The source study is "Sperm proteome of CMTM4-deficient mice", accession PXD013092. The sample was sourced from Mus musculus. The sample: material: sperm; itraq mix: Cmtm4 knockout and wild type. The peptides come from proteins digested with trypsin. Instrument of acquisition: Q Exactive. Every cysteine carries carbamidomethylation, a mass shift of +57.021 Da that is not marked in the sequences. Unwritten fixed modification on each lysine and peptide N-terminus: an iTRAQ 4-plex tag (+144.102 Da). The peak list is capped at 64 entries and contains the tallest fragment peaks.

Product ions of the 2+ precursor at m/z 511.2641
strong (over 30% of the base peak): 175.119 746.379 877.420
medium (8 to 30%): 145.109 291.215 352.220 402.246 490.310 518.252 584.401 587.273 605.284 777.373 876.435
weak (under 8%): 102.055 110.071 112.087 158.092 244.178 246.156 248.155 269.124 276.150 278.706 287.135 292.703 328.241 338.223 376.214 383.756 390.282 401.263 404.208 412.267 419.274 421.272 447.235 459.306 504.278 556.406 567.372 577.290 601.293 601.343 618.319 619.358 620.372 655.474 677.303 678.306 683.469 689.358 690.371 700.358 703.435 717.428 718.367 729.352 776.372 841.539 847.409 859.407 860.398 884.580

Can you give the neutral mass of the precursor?
1020.514 Da; that is (m/z − 1.00728) times 2.

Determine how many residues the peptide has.
The peptide has 8 residues.

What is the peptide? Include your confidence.
MGANSLER (confidence 0.99)

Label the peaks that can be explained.
102.06 imm(E), 112.09 imm(R-NH3), 145.11 tag ion, 158.09 y1-NH3, 175.12 y1, 248.16 a1, 276.15 b1, 287.14 y2-NH3, 376.21 a3, 404.21 b3, 504.28 y4, 518.25 b4, 577.29 a5, 587.27 b5-H2O, 601.29 y5-NH3, 605.28 b5, 618.32 y5, 689.36 y6, 690.37 a6, 700.36 b6-H2O, 718.37 b6, 729.35 y7-NH3, 746.38 y7, 847.41 b7

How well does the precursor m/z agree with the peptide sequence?
Calculated m/z 511.2645 implies an error of -0.8 ppm.